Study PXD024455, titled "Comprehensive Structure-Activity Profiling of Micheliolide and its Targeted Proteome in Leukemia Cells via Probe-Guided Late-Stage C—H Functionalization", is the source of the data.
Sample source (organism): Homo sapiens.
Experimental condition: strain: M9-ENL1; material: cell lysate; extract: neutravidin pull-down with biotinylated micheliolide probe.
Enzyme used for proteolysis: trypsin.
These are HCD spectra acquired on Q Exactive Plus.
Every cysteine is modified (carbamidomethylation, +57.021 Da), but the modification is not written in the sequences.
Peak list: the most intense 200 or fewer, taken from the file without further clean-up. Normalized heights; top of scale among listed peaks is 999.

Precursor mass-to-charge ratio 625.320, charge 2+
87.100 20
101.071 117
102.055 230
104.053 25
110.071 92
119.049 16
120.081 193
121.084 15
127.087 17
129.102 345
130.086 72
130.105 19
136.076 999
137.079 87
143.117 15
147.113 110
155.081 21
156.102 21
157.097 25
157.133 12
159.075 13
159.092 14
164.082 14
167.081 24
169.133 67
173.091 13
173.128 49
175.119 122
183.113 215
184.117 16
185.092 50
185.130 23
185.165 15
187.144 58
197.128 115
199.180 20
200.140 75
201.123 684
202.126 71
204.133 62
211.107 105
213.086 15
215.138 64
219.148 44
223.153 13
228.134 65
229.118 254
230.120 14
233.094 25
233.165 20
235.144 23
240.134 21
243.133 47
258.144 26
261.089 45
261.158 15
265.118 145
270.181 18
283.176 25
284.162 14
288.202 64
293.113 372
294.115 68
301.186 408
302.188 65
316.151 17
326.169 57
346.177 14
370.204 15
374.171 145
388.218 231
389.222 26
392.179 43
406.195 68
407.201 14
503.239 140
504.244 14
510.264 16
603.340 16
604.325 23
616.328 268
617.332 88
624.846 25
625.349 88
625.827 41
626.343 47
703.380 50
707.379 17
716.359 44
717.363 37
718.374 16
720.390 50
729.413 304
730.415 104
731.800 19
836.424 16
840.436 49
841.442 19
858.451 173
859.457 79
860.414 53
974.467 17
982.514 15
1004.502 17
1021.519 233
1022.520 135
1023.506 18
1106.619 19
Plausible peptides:
#1 EVYELLDSPGK (high)
Chemical formula: C56H88N12O20; Theoretical neutral mass: 1248.6238 Da; Intensity explained: 70%; Backbone bonds with an ion: 8 of 10; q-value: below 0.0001; From protein: Bifunctional phosphoribosylaminoimidazole carboxylase/phosphoribosylaminoimidazole succinocarboxamide synthetase (PAICS, P22234); Taxon: Homo sapiens; Observed mass: 1248.625 Da; Order not shown by the fragments: E1-V2, L6-D7
Peak annotations: 102.055 a1 | 127.087 int. PG-CO | 129.102 y1-H2O | 130.086 y1-NH3 | 130.105 y1-H2O 13C | 136.076 Y immonium | 137.079 Y immonium 13C | 147.113 y1 | 155.081 int. PG | 157.097 int. SP-CO | 167.081 int. SP-H2O | 185.092 int. SP | 201.123 a2 | 202.126 a2 13C | 204.133 y2 | 211.107 b2-H2O | 215.138 int. EL-CO | 229.118 b2 | 230.120 b2 13C | 243.133 int. EL | 265.118 int. YE-CO | 283.176 y3-H2O | 284.162 y3-NH3 | 293.113 int. YE | 294.115 int. YE 13C | 301.186 y3 | 302.188 y3 13C | 316.151 int. LDS | 370.204 y4-H2O | 374.171 b3-H2O | 388.218 y4 | 389.222 y4 13C | 392.179 b3 | 406.195 int. YEL | 407.201 int. YEL 13C | 616.328 y6 | 617.332 y6 13C | 729.413 y7 | 730.415 y7 13C | 858.451 y8 | 859.457 y8 13C | 1021.519 y9 | 1022.520 y9 13C